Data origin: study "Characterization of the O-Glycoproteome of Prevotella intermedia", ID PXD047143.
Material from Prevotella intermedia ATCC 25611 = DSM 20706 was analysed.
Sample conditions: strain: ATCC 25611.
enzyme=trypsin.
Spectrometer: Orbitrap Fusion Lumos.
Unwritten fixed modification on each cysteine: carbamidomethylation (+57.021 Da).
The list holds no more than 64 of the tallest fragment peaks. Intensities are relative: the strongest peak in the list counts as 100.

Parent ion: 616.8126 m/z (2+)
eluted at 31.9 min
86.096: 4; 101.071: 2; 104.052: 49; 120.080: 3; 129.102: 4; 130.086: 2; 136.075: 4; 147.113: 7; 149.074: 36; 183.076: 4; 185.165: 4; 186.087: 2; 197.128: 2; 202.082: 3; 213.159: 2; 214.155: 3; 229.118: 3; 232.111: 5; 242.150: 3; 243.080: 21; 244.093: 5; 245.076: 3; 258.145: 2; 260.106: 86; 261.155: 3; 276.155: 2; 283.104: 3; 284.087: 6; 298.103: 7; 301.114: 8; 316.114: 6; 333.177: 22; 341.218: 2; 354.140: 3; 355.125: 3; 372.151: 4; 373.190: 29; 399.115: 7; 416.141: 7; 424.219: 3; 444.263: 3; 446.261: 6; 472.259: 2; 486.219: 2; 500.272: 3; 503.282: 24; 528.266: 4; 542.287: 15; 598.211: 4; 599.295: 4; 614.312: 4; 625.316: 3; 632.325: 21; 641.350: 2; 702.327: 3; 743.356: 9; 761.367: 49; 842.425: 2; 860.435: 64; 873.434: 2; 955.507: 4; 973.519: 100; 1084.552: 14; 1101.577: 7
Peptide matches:
* MQLVEEGIGEK (99%)
Modifications: none
Formula: C52H89N13O19S
Calculated mass: 1231.6118 Da
Precursor mass error: -1.0 ppm
Explained intensity: 81%
Backbone bonds with an ion: 10 of 10
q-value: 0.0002
Specificity: one end was not made by the enzyme
Stretches of unproven order: none
What each peak is: 86.096 is imm(L/I), 101.071 is imm(Q), 104.052 is imm(M), 129.102 is y1-H2O, 130.086 is y1-NH3, 147.113 is y1, 185.165 is int. LV-CO, 213.159 is int. LV, 214.155 is int. QL-CO, 229.118 is int. VE, 232.111 is a2, 242.150 is int. QL, 243.080 is b2-NH3, 258.145 is y2-H2O, 260.106 is b2, 276.155 is y2, 298.103 is int. EEG-H2O, 316.114 is int. EEG, 333.177 is y3, 341.218 is int. QLV, 373.190 is b3, 444.263 is a4, 446.261 is y4, 472.259 is b4, 503.282 is y5, 542.287 is y10-H2O++, 614.312 is y6-H2O, 632.325 is y6, 743.356 is y7-H2O, 761.367 is y7, 842.425 is y8-H2O, 860.435 is y8, 955.507 is y9-H2O, 973.519 is y9, 1084.552 is y10-NH3, 1101.577 is y10